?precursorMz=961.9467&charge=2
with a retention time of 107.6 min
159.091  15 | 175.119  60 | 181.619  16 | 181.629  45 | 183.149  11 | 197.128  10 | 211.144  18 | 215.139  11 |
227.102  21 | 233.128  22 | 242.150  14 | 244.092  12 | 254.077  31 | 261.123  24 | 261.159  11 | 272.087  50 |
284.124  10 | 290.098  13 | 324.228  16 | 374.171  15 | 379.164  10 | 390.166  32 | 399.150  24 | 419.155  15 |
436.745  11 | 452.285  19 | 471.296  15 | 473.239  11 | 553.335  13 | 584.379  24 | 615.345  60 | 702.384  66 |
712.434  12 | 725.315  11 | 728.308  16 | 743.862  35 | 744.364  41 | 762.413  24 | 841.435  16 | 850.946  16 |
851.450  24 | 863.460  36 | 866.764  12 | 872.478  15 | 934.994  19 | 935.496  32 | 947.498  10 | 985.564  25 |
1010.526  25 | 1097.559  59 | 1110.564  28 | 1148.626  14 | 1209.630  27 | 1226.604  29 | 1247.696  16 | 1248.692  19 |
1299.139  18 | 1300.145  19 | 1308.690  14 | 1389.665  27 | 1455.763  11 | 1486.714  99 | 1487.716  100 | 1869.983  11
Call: DSSFPYESFTFPELTR
Conf.: 99%
PTMs: none
Bonds covered: 10 of 15
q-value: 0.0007
Measured neutral mass: 1921.879 Da
Peak labels:
1487.72,y12 iso1
1486.71,y12
175.12,y1
615.35,y5
1097.56,y9
272.09,b3-18
744.36,y12(2+) iso1
863.46,y7
743.86,y12(2+)
390.17,internal PYE
1226.60,y10
1389.67,y11
1010.53,y8
762.41,y6
419.16,b4-18
374.17,internal FPE
290.10,b3
725.32,internal PYESFT

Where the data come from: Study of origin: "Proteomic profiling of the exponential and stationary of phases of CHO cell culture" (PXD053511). Sampled organism(s): Cricetulus griseus. Experimental condition: strain: CHO-K1GS (non-antibody producing); material: cell pellet; medium: CD FortiCHO with 4 mM L-glutamine; treatment: cycloheximide before harvest; dose: 100 µg/ml for 5 min; time: 96 h (exponential phase). Proteins were digested with trypsin. Which instrument and fragmentation? Orbitrap Eclipse and HCD.